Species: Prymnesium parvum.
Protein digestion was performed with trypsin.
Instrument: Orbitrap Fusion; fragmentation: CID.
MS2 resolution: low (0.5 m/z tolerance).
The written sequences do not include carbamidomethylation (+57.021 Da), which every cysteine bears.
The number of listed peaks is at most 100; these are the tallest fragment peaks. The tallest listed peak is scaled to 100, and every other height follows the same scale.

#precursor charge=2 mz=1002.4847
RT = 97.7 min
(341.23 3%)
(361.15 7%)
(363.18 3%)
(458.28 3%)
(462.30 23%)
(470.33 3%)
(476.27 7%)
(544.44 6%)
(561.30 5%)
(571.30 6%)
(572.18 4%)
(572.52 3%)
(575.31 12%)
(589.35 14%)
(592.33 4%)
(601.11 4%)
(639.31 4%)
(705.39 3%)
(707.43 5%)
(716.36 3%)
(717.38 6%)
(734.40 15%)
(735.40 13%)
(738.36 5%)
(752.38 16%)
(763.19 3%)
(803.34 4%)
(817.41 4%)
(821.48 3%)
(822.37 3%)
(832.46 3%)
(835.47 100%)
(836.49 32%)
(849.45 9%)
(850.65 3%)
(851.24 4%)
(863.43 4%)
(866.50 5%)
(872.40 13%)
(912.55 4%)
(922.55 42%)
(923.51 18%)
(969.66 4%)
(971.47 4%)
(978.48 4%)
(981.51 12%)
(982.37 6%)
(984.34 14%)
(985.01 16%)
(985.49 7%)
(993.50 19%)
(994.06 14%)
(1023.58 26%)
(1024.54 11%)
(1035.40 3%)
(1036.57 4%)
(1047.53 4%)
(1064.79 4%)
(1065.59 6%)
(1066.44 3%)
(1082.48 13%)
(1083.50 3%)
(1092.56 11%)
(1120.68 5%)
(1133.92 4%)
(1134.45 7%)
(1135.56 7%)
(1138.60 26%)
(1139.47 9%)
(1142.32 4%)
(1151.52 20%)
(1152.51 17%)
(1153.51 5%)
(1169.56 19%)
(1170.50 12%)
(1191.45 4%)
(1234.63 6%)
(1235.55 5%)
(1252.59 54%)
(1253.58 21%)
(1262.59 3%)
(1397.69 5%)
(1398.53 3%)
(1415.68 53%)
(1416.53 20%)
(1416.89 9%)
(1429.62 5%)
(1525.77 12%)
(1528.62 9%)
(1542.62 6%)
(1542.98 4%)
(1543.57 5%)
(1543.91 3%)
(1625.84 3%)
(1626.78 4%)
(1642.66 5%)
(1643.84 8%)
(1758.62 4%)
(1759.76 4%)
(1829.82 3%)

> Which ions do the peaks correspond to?
- y3 +DAR, 361.15
- y4 +T, 462.30
- y5 +L, 575.31
- y6 +Y, 738.36
- y7 +P, 835.47
- y8 +S, 922.55
- y9 +T, 1023.58
- y10 +D, 1138.60
- y11 +N, 1252.59
- y12 +Y, 1415.68
- y13 +L, 1528.62
- y15++ +TN, 872.40
- b4, 476.27
- b5 +L, 589.35
- b6 +Y, 752.38
- b7 +N, 866.50
- b8 +D, 981.51
- b9 +T, 1082.48
- b10 +S, 1169.56
- b12 +PY, 1429.62
- b14 +LT, 1643.84
- b16 +DA, 1829.82
- y7-H2O, 817.41
- y11-H2O, 1234.63
- y12-H2O, 1397.69
- b4-H2O, 458.28
- b5-H2O, 571.30
- b6-H2O, 734.40
- b7-NH3, 849.45
- b9-NH3, 1065.59
- b10-H2O, 1151.52
- b13-NH3, 1525.77
- b14-NH3, 1626.78
- prec-H2O++, 993.50
- y7 isotope, 836.49
- b7-NH3 isotope, 850.65
- y8 isotope, 923.51
- b8 isotope, 982.37
- y9 isotope, 1024.54
- b9-NH3 isotope, 1066.44
- b9 isotope, 1083.50
- y10 isotope, 1139.47
- b10 isotope, 1170.50
- y11 isotope, 1253.58
- y12-H2O isotope, 1398.53
- y12 isotope, 1416.53

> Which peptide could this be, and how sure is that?
IFTNLYNDTSPYLTDAR
ID confidence: 99%

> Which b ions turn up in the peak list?
b4, b5, b6, b7, b8, b9, b10, b12, b14 and b16.

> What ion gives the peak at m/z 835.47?
The ion at m/z 835.47 is y7, corresponding to the last 7 residues (PYLTDAR), charge 1+.

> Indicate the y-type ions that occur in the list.
y3, y4, y5, y6, y7, y8, y9, y10, y11, y12, y13 and y15.